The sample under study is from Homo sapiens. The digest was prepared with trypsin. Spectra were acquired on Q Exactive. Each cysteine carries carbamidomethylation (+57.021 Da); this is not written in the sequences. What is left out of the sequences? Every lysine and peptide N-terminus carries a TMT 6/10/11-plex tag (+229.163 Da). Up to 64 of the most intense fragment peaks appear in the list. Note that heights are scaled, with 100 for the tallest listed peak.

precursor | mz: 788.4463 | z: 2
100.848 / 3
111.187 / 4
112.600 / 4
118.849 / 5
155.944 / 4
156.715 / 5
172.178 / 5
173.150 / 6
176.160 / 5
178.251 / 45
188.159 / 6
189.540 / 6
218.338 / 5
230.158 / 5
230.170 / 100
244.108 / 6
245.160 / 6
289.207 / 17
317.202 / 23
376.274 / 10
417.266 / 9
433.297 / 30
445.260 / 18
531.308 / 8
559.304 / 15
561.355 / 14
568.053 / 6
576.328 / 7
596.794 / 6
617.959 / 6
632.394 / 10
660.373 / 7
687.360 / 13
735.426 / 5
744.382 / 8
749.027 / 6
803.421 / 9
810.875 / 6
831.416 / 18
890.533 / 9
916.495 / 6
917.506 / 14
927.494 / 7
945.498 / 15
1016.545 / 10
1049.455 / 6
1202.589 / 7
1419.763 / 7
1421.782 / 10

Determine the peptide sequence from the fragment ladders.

The 2+ precursor at m/z 788.4463 corresponds to a neutral mass of 1574.878 Da.

y ions read from the C-terminal end; the starting point is water plus a proton (19.018):
y1 376.274: +357.256 = K(+229.16)
y2 433.297: +57.023 = G
y3 561.355: +128.058 = Q
y4 632.394: +71.039 = A
Beyond the last y ion, up to the whole peptide (MH+): 943.49 = a gap of unknown composition

Beginning at a proton (1.007), read the b ions from the N-terminus:
b1 317.202: +316.195 = S with the terminal +229.16
b2 445.260: +128.058 = Q
b3 559.304: +114.044 = N
b4 687.360: +128.056 = Q
b5 744.382: +57.022 = G
b6 831.416: +87.034 = S

Given the precursor mass, the b ion at 831.416 and the y ion at 632.394 break bonds that are 113.08 apart: L/I

The sequence assigned to this spectrum is SQNQGSLAQGK, and its computed mass is 1574.878 Da. Note that the steps do not separate L from I.

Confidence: very strong, 99%
Labelled peaks: 230.17: whole tag, 289.21: a1, 317.20: b1, 376.27: y1, 417.27: a2, 433.30: y2, 445.26: b2, 531.31: a3, 559.30: b3, 561.36: y3, 632.39: y4, 687.36: b4, 744.38: b5, 803.42: a6, 831.42: b6